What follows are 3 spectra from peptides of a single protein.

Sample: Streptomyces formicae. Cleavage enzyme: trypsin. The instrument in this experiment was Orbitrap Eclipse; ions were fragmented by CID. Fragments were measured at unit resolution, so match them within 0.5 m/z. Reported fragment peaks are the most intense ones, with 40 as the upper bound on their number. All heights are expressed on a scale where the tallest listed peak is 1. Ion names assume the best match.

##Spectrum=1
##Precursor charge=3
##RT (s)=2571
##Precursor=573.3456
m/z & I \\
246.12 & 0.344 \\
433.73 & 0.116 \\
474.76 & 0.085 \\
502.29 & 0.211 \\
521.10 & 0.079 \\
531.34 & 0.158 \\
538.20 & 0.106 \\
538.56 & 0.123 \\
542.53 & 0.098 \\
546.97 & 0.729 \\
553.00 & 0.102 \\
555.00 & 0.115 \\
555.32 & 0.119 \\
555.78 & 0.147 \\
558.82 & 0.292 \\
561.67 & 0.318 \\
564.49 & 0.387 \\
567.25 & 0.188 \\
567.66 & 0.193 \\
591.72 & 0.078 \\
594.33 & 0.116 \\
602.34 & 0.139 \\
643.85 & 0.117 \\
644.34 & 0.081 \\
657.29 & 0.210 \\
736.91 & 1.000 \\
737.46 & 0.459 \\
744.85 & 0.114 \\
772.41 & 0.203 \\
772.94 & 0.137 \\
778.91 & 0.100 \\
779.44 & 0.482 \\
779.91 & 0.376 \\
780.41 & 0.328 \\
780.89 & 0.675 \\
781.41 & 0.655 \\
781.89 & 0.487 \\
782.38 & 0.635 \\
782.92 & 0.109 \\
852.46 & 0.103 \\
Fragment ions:
m/z 246.12: y2
m/z 531.34: y5
m/z 602.34: y6
m/z 852.46: y8
m/z 433.73: b2++
m/z 502.29: b3++
m/z 558.82: b4++
m/z 594.33: b5++
m/z 643.85: b6++
m/z 736.91: b8++
m/z 772.41: b9++
m/z 567.66: parent-H2O+++
What it could be:
- (+304.21)-K(+304.21)EHIAVGEAR: 0.99

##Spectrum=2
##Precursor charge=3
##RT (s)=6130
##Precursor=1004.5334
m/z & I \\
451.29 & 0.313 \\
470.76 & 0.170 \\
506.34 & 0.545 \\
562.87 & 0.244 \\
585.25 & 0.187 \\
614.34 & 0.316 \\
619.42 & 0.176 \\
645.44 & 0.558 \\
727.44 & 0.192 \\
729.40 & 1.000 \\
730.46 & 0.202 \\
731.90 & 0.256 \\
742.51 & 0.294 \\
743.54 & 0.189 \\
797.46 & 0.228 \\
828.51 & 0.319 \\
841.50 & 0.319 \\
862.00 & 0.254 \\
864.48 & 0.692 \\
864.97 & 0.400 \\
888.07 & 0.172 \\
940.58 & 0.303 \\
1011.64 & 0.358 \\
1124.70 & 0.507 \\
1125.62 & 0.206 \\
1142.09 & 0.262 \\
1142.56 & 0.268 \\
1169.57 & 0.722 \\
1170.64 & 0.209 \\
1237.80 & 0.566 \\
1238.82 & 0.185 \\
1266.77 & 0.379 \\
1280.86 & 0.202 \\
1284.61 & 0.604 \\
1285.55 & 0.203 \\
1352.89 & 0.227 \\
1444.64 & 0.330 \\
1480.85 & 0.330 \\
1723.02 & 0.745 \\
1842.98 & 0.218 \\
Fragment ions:
m/z 451.29: y1
m/z 614.34: y2
m/z 729.40: y3
m/z 828.51: y4
m/z 1169.57: y7
m/z 585.25: y7++
m/z 1284.61: y8
m/z 1444.64: y9
m/z 888.07: y12++
m/z 645.44: b3
m/z 742.51: b4
m/z 841.50: b5
m/z 940.58: b6
m/z 1011.64: b7
m/z 506.34: b7++
m/z 1124.70: b8
m/z 562.87: b8++
m/z 1237.80: b9
m/z 619.42: b9++
m/z 1352.89: b10
m/z 727.44: b11++
m/z 864.48: b13++
m/z 1842.98: b14
m/z 1142.56: b18++
m/z 730.46: y3 M+1
m/z 1125.62: b8 M+1
m/z 1170.64: y7 M+1
m/z 1238.82: b9 M+1
m/z 1285.55: y8 M+1
What it could be:
- (+304.21)-LNIPVVAILDTNC(+57.02)DPDEVDYK(+304.21): 0.99

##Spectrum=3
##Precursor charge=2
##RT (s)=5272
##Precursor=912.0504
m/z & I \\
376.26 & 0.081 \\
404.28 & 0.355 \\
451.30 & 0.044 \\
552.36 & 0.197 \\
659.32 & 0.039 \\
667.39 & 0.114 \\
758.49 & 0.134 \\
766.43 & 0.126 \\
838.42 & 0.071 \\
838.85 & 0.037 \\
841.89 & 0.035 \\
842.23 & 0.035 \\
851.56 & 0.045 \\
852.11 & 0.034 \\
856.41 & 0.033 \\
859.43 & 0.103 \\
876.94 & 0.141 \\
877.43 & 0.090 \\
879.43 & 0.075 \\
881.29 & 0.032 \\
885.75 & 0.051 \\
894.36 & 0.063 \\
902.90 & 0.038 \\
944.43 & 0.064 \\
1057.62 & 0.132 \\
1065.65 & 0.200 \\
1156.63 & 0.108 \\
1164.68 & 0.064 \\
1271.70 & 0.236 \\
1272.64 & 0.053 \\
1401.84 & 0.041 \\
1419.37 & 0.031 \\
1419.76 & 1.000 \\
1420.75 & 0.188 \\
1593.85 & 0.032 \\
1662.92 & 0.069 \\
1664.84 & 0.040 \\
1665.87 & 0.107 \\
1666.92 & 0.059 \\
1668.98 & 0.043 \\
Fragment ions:
m/z 451.30: y1
m/z 552.36: y2
m/z 667.39: y3
m/z 766.43: y4
m/z 879.43: y5
m/z 1065.65: y6
m/z 1164.68: y7
m/z 1419.76: y10
m/z 404.28: b1
m/z 659.32: b4
m/z 758.49: b5
m/z 944.43: b6
m/z 1057.62: b7
m/z 1156.63: b8
m/z 1271.70: b9
m/z 1401.84: y10-H2O
m/z 376.26: a1
m/z 1272.64: b9 M+1
m/z 1420.75: y10 M+1
What it could be:
- (+304.21)-VPSAVWIVDTK(+304.21): 0.99

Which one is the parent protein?
Small ribosomal subunit protein uS2 (rpsB, A0A291QG86).

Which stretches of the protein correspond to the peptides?
VPSAVWIVDTK (158-168), KEHIAVGEAR (169-178), LNIPVVAILDTNCDPDEVDYK (180-200).

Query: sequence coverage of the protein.
42 of 307 residues covered (14%).